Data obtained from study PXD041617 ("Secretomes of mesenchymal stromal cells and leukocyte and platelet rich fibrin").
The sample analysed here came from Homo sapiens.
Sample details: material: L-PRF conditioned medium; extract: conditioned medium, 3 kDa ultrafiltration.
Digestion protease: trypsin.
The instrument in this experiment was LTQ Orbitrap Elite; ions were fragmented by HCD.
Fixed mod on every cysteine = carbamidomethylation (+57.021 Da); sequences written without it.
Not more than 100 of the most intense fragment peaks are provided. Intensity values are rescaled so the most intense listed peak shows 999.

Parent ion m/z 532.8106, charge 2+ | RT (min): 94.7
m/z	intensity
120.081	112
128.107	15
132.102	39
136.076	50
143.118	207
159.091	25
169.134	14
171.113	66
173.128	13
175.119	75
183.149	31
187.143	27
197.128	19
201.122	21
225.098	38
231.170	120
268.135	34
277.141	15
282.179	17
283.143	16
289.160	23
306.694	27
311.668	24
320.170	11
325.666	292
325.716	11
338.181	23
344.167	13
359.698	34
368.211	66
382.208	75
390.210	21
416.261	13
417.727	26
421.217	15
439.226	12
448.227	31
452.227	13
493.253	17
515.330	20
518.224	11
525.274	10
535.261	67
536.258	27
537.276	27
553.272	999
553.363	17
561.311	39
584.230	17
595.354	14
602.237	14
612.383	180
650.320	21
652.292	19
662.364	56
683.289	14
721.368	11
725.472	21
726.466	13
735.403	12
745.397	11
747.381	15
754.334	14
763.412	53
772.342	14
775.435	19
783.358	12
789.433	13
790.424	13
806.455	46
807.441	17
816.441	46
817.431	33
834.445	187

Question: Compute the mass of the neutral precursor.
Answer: The value is 1063.607 Da, the product of (m/z − 1.00728) and 2.

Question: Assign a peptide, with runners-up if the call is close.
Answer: HSITNPLAVL
Match confidence: 99%

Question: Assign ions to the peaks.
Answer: 132.102 = y1 | 231.170 = y2 | 225.098 = b2 | 338.181 = b3 | 439.226 = b4 | 553.272 = b5 | 277.141 = b5++ | 650.320 = b6 | 325.666 = b6++ | 763.412 = b7 | 382.208 = b7++ | 834.445 = b8 | 417.727 = b8++ | 320.170 = b3-H2O | 421.217 = b4-H2O | 535.261 = b5-H2O | 268.135 = b5-H2O++ | 745.397 = b7-H2O | 816.441 = b8-H2O | 525.274 = a5 | 806.455 = a8 | 143.118 = int. AV-CO | 171.113 = int. AV | 173.128 = int. SI-CO | 201.122 = int. SI | 282.179 = int. PLA